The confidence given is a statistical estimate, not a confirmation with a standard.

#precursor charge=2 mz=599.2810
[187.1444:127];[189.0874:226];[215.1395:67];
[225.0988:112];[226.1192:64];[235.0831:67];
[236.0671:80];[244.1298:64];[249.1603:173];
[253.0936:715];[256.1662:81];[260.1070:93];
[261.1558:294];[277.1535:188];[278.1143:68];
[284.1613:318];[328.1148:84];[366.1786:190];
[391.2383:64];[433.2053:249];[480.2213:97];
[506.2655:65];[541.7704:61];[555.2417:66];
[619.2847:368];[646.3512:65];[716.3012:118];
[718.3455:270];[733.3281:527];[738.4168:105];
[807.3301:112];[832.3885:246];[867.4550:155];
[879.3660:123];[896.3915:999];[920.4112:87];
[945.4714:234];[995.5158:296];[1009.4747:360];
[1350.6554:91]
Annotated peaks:
mz,ion
391.2383,y3
506.2655,y4
718.3455,y6
832.3885,y7
945.4714,y8
541.7704,y9++
253.0936,b2
366.1786,b3
480.2213,b4
807.3301,b7
920.4112,b8
235.0831,b2-H2O
225.0988,a2
328.1148,PDD internal
Match: DHINPDDLMK, 0.99
Mods: none
Elemental formula: C50H80N14O18S
Calculated monoisotopic mass: 1196.5496 Da
Mass error: -1.8 ppm
Bond coverage: 7 of 9
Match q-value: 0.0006
Source protein: 26S proteasome subunit RPT4 (RPT4, P53549)
Taxon: Saccharomyces cerevisiae
Neutral mass: 1196.547 Da
Residues whose order the peaks leave open: P5-D6, M9-K10

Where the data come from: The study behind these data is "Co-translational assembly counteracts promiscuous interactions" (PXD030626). Species: Saccharomyces cerevisiae. Recorded for this sample: material: affinity pull-down eluate. The digest was prepared with trypsin. The measurements were made on Orbitrap Fusion Lumos. Charge deconvolution was applied to those fragments whose charge was readable.